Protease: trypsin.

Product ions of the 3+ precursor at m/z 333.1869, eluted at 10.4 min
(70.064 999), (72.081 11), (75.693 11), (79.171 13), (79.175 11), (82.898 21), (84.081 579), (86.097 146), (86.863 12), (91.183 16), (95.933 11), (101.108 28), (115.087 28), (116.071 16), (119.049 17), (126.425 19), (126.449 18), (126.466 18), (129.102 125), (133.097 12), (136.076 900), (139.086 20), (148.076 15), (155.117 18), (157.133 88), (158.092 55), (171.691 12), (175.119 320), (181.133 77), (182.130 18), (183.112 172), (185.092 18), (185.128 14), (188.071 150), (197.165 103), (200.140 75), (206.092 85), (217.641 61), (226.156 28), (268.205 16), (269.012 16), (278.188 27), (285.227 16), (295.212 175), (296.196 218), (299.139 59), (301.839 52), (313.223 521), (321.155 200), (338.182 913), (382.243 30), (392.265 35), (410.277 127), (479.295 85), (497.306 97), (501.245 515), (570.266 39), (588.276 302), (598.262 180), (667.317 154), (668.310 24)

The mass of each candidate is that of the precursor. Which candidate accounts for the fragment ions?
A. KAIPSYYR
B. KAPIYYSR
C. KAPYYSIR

Selected: A, KAIPSYYR. Count the b and y ions that match: 8 for A, 4 for B and 2 for C.

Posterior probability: 0.99
Assignments: 70.064: P immonium; 84.081: K-NH3 immonium; 86.097: L/I immonium; 101.108: a1; 136.076: Y immonium; 157.133: int AI-CO; 158.092: y1-NH3; 175.119: y1; 182.130: b2-H2O; 183.112: b2-NH3; 185.092: int PS; 185.128: int AI; 200.140: b2; 285.227: a3; 295.212: b3-H2O; 296.196: b3-NH3; 313.223: b3; 321.155: y2-NH3; 338.182: y2; 392.265: b4-H2O; 410.277: b4; 479.295: b5-H2O; 497.306: b5; 501.245: y3; 570.266: y4-H2O; 588.276: y4; 667.317: y5-H2O